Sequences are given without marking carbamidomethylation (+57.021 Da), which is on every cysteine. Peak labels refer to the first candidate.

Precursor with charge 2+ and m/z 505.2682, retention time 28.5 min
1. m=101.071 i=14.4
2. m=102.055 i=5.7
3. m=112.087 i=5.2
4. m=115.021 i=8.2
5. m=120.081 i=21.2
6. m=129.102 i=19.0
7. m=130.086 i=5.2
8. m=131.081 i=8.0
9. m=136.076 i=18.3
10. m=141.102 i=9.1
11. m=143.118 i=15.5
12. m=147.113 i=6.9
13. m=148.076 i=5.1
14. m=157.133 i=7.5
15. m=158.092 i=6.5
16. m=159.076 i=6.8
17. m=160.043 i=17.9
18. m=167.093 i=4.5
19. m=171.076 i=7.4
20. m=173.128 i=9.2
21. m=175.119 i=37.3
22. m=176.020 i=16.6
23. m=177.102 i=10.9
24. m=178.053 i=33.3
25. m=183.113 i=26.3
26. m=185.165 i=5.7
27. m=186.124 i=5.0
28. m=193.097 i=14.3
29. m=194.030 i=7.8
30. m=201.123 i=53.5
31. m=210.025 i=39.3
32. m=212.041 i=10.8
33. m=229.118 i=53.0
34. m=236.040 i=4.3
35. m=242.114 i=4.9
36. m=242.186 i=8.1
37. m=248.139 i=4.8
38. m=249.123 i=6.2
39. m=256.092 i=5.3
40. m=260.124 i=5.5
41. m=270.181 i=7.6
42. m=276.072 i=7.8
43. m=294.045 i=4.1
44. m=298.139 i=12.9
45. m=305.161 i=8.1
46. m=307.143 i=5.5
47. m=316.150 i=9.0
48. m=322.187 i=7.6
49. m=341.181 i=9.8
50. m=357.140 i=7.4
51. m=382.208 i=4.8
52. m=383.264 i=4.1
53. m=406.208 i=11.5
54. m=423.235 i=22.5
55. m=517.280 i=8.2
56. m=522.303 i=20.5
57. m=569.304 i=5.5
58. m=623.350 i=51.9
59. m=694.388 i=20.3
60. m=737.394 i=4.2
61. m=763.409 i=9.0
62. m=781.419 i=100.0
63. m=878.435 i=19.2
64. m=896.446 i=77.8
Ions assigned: y1 175.119, y2 322.187, y3 423.235, y4 522.303, y5 623.350, y6 694.388, y7 781.419, y8 896.446, b2 229.118, b3 316.150, y1-NH3 158.092, y2-NH3 305.161, y3-NH3 406.208, y7-H2O 763.409, y7-H2O 2+ 382.208, y8-H2O 878.435, b3-H2O 298.139, a2 201.123, internal SA-CO 131.081, internal SA 159.076, internal SAT-H2O 242.114, internal TF 249.123, internal SAT 260.124, imm. R-NH3 112.087, imm. F 120.081
Suggested sequence: IDSATVTFR
Confidence: confident, 99%
Other contenders: none close
PTMs: none
Calculated mass: 1008.5240 Da
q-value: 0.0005
Measured neutral mass: 1008.522 Da
Order not fixed by the main ion series: none

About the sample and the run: Sample source (organism): Macrostomum lignano. Recorded for this sample: strain: DV1; material: adhesive footprints. Cleaved with trypsin. Fragment spectra were generated by HCD and measured on Q Exactive.